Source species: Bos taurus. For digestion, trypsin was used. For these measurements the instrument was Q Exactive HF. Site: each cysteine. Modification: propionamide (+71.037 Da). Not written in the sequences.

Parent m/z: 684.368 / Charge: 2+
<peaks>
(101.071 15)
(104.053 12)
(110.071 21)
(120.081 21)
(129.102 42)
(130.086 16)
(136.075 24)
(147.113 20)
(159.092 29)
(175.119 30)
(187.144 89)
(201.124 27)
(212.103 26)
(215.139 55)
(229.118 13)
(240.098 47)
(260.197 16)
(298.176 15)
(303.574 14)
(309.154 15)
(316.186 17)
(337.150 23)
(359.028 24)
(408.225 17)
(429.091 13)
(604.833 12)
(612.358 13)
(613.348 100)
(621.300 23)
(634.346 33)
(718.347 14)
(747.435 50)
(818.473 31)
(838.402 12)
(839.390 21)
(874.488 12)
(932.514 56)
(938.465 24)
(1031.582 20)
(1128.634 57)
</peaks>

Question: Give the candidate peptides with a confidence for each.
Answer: [Formyl]-NPPVNAISTTVAR
ID confidence: strong

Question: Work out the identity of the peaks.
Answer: y1 175.119, IS internal 201.124, a2 212.103, b2 240.098, a3 309.154, b3 337.150, PPVN internal 408.225, y12-NH3++ 604.833, y12++ 613.348, b6 621.300, y6 634.346, y7 747.435, y8 818.473, y9 932.514, y10 1031.582, y11 1128.634

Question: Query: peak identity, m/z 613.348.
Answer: The ion y12++ accounts for m/z 613.348: the last 12 residues (PPVNAISTTVAR), charge 2+.

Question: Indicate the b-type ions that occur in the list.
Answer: b2, b3 and b6.